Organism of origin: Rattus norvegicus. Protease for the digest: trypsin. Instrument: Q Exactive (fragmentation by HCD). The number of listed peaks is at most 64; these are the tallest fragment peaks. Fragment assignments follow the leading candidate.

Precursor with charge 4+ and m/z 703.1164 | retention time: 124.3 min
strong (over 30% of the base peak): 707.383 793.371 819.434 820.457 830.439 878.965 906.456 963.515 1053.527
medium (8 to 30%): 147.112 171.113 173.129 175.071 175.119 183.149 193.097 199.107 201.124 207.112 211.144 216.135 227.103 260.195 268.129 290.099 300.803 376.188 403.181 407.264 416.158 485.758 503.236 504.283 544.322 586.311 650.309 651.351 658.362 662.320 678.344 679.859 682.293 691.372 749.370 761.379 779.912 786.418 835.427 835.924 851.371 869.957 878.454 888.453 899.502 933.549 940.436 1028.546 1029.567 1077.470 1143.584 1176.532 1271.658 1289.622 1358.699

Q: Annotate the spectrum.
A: 1143.584 = y9 | 544.322 = y4 | 1358.699 = y11 | 504.283 = internal DLKF | 290.099 = b3 | 147.112 = y1 | 260.195 = y2 | 888.453 = b23^3 | 899.502 = y7 | 679.859 = y11^2 | 678.344 = b6 | 407.264 = y3 | 786.418 = y6 | 1028.546 = y8 | 658.362 = y5 | 403.181 = b4 | 1271.658 = y10 | 761.379 = b14-17^2 | 175.071 = b2

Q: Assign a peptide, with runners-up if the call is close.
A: SSDLKFELFPTSVSKDELQNHFIK
Confidence: 99%
Probable co-eluting peptide: TGPC(cam)PPGPSPEVIIYQQLR/3 at m/z 703.70, with 175.119 = y1 | 416.158 = b4 | 707.383 = y5 | 851.371 = b9 | 933.549 = y7 | 1077.470 = b11 | 1176.532 = b12 | 1289.622 = b13